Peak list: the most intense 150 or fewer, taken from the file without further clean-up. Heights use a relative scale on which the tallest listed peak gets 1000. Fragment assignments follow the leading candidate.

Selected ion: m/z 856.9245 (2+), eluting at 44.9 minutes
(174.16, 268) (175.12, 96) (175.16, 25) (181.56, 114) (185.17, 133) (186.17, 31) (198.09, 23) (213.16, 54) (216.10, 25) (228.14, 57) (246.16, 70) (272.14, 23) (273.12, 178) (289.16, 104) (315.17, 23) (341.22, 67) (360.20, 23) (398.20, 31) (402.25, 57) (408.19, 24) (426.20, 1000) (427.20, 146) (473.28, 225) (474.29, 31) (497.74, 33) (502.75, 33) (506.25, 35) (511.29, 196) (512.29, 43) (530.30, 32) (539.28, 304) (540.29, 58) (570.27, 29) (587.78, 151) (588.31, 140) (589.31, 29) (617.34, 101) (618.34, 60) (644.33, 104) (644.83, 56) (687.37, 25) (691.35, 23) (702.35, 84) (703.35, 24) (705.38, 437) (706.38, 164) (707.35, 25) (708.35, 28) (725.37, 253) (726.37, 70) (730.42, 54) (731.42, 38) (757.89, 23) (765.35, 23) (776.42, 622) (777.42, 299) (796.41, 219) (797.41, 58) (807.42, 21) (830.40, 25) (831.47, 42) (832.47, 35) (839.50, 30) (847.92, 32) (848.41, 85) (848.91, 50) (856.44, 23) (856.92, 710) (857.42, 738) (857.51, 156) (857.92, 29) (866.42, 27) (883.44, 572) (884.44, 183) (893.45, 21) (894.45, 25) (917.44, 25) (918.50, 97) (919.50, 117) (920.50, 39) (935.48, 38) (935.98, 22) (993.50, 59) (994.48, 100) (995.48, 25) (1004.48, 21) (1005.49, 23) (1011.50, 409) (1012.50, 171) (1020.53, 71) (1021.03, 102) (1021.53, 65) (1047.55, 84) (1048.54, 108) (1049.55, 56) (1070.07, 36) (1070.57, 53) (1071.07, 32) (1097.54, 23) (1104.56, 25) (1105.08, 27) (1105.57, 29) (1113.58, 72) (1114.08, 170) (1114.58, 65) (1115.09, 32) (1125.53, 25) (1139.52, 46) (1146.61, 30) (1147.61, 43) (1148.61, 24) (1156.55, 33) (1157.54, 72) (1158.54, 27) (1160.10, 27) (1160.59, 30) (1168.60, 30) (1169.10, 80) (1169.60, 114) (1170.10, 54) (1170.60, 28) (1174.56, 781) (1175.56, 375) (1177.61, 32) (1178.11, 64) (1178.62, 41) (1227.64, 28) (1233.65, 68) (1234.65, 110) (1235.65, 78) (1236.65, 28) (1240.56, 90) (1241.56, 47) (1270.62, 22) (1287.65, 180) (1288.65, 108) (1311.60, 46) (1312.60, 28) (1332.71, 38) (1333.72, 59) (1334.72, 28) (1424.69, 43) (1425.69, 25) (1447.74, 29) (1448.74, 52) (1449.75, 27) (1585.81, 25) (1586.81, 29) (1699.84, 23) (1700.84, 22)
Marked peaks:
m/z 175.12: y1
m/z 289.16: y2
m/z 402.25: y3
m/z 473.28: y4
m/z 588.31: y5
m/z 725.37: y6
m/z 796.41: y7
m/z 883.44: y8
m/z 1011.50: y9
m/z 506.25: y9++
m/z 1174.56: y10
m/z 587.78: y10++
m/z 1287.65: y11
m/z 644.33: y11++
m/z 757.89: y13++
m/z 426.20: b4
m/z 539.28: b5
m/z 702.35: b6
m/z 830.40: b7
m/z 917.44: b8
m/z 1125.53: b10
m/z 1240.56: b11
m/z 1311.60: b12
m/z 1424.69: b13
m/z 272.14: y2-NH3
m/z 708.35: y6-NH3
m/z 866.42: y8-NH3
m/z 994.48: y9-NH3
m/z 497.74: y9-NH3++
m/z 1156.55: y10-H2O
m/z 1157.54: y10-NH3
m/z 1270.62: y11-NH3
m/z 408.19: b4-H2O
m/z 398.20: a4
m/z 511.29: a5
m/z 1097.54: a10
m/z 847.92: precursor-H2O++
m/z 848.41: precursor-NH3++
m/z 856.92: precursor++
m/z 198.09: internal QS-H2O
m/z 216.10: internal QS
m/z 228.14: internal GK[+42.0106]
m/z 315.17: internal SGK[+42.0106]
m/z 341.22: internal GK[+42.0106]I
m/z 427.20: b4 M+1
m/z 474.29: y4 M+1
m/z 512.29: a5 M+1
m/z 540.29: b5 M+1
m/z 589.31: y5 M+1
m/z 644.83: y11++ M+1
m/z 703.35: b6 M+1
m/z 726.37: y6 M+1
m/z 797.41: y7 M+1
m/z 848.91: precursor-NH3++ M+1
m/z 857.42: precursor++ M+1
m/z 857.92: precursor++ M+2
m/z 884.44: y8 M+1
m/z 995.48: y9-NH3 M+1
m/z 1012.50: y9 M+1
m/z 1158.54: y10-NH3 M+1
m/z 1175.56: y10 M+1
m/z 1241.56: b11 M+1
m/z 1288.65: y11 M+1
m/z 1312.60: b12 M+1
m/z 1425.69: b13 M+1
Proposed sequence: [-17.0265]-QSGK[+42.0106]IYQSAHDAINR - very strong, 99%
Formula: C73H113N23O25 | Monoisotopic mass: 1711.8278 Da | Precursor mass error: +3.9 ppm | Share of listed intensity explained: 60% | Bonds covered: 12 of 14 | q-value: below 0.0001 | Protein: Long-chain-fatty-acid--CoA ligase 1 (FAA1, P30624) | Species: Saccharomyces cerevisiae | Neutral mass: 1711.834 Da | Order not fixed by the main ion series: Q1-S2, G3-K4

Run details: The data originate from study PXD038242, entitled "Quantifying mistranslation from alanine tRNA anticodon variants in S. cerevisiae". The biological source of the sample is Saccharomyces cerevisiae. Recorded for this sample: material: cells; medium: medium lacking leucine and uracil. The protease here was trypsin. Fragmentation by HCD; spectra measured on Orbitrap Eclipse.